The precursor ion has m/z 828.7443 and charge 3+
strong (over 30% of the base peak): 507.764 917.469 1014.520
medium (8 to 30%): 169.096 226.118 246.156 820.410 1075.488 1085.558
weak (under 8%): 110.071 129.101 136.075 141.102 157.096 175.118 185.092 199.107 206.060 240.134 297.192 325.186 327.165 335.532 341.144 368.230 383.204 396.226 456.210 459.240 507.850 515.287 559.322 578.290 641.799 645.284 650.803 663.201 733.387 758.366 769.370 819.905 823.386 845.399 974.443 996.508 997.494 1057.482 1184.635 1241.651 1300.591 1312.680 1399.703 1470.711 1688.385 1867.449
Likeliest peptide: LSEKGDQSETPAGVAPPSSSALEAR (confident)
Calculated monoisotopic mass: 2483.2140 Da | Precursor error: -1.2 ppm | Backbone bonds with an ion: 16 of 24 | From protein: AP2 domain transcription factor AP2XII-4 (AP2XII4, A0A125YU40) | Organism: Toxoplasma gondii | Neutral mass: 2483.211 Da | Order not shown by the fragments: L1-G5, D6-Q7, A21-E23
Peaks accounted for: {"129.10": "internal-GV-CO", "141.10": "internal-PA-CO", "157.10": "internal-GV", "169.10": "internal-PA", "175.12": "y_1", "185.09": "internal-PS", "199.11": "internal-TP", "226.12": "internal-PAG", "246.16": "y_2", "325.19": "internal-PAGV", "327.17": "internal-TPAG", "396.23": "internal-PAGVA", "456.21": "internal-PPSSS", "459.24": "y_9++", "507.76": "y_10++", "515.29": "b_5", "559.32": "y_5", "641.80": "b_13-H2O++", "650.80": "b_13++", "733.39": "y_7", "758.37": "b_7", "820.41": "y_8", "845.40": "b_8", "917.47": "y_9", "974.44": "b_9", "996.51": "y_10-H2O", "997.49": "y_10-NH3", "1014.52": "y_10", "1057.48": "b_10-H2O", "1075.49": "b_10", "1085.56": "y_11", "1184.64": "y_12", "1241.65": "y_13", "1300.59": "b_13", "1312.68": "y_14", "1470.71": "b_15"}

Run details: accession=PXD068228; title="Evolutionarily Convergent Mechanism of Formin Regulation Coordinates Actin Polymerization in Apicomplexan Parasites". The sample derives from Toxoplasma gondii ME49. Experimental condition: strain: ME49; extract: in-gel tryptic digest. The digestion used trypsin. Measurements were performed with Orbitrap Eclipse as the instrument.